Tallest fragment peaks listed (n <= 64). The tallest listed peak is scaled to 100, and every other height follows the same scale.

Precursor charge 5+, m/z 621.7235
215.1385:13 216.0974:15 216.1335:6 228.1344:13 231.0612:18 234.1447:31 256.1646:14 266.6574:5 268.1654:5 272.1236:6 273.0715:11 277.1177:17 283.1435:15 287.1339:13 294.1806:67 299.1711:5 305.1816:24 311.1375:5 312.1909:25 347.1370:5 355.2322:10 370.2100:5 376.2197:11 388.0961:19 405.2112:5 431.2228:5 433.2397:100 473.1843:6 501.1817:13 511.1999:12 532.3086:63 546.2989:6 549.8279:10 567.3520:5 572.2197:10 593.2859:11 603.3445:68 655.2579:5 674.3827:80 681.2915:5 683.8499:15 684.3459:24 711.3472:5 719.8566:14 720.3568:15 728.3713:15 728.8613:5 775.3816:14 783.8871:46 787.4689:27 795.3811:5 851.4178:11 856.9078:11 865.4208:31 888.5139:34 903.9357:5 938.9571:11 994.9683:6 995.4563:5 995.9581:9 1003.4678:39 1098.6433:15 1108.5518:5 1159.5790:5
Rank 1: AEASQLGHKVSQMAQYFEPLTLAAVGAASK via the M+1 peak
Estimated confidence: fairly confident, 90%
Mods: none | Formula: C137H219N37O43S | Calculated mass: 3102.5808 Da | Matched intensity: 81% | Source protein: Talin-1 (TLN1, Q9Y490) | Location: 1722-1751
Peaks accounted for: 215.1385: int(LT); 216.0974: int(SQ); 216.1335: y2-H2O; 228.1344: int(AVG); 234.1447: y2; 256.1646: int(LAA); 266.6574: y6++; 272.1236: b3; 277.1177: int(FE); 283.1435: int(YF-CO); 287.1339: int(ASQ); 294.1806: int(PLT-H2O); 299.1711: int(QLG); 305.1816: y3; 311.1375: int(YF); 312.1909: int(PLT); 347.1370: int(SQM); 355.2322: int(LAAV); 376.2197: y4; 433.2397: y5; 532.3086: y6; 549.8279: y12++; 567.3520: int(PLTLAA); 603.3445: y7; 674.3827: y8; 684.3459: b13++; 711.3472: b14-NH3++; 719.8566: b14++; 720.3568: b14++ isotope; 775.3816: b15-NH3++; 783.8871: b15++; 787.4689: y9; 856.9078: b16-NH3++; 865.4208: b16++; 888.5139: y10; 938.9571: b17++; 994.9683: b18-NH3++; 1003.4678: b18++; 1098.6433: y12; 1108.5518: b20++

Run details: Taxonomy: Homo sapiens. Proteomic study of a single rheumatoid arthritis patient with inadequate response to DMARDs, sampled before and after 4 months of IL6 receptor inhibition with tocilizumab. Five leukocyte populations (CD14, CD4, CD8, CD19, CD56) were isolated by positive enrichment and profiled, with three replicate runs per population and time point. Recorded for this sample: clinical group: rheumatoid arthritis; material: CD14+ monocytes; method: LC-MS/MS Q Exactive. The proteins underwent trypsin digestion. MS2 fragmentation method: HCD.